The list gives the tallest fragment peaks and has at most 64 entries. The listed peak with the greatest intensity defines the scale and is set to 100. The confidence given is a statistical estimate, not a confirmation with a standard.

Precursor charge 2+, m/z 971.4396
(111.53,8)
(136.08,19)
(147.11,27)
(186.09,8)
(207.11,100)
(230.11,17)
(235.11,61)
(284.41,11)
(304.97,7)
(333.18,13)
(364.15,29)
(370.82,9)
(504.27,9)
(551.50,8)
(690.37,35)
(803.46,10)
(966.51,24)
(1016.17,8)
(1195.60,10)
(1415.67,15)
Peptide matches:
- SFEYDNGYYISVDEIK 0.99
Modified residues: none | Theoretical neutral mass: 1940.8680 Da | Matched intensity: 76% | From protein: Quinol oxidase subunit 1 (qoxB, P34956) | Location: 626-641 | Precursor neutral mass: 1940.865 Da | Stretches of unproven order: S1-F2, D5-Y8, S11-V12, D13-I15
Peak assignments: 136.08 -> Imm-Y | 147.11 -> y1 | 207.11 -> a2 | 235.11 -> b2 | 364.15 -> b3 | 504.27 -> y4 | 690.37 -> y6 | 803.46 -> y7 | 966.51 -> y8 | 1415.67 -> y12

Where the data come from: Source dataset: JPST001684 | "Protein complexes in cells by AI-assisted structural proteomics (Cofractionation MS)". This one is from Bacillus subtilis subsp. subtilis str. 168. The sample: strain: 168. The peptides result from digestion with trypsin. What were the spectra measured on? Q Exactive.